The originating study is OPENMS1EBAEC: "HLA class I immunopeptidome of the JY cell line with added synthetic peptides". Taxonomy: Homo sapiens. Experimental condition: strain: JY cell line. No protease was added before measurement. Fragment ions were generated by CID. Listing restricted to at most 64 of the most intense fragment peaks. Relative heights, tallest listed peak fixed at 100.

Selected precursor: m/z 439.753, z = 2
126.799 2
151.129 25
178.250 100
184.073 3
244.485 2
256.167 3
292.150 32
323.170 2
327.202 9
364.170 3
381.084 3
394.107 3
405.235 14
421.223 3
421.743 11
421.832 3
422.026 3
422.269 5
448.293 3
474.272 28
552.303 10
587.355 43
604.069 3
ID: ALAAFISSV - 99%
Modifications: none
Intensity explained: 44%
Backbone bonds with an ion: 4 of 8
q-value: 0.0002
Source protein: NAD(P) transhydrogenase, mitochondrial (NNT, Q13423)
Location: 561-569
Taxon: Homo sapiens
Precursor neutral mass: 877.491 Da
Interpreted peaks:
292.150	y3
405.235	y4
552.303	y5
256.167	b3
327.202	b4
474.272	b5
587.355	b6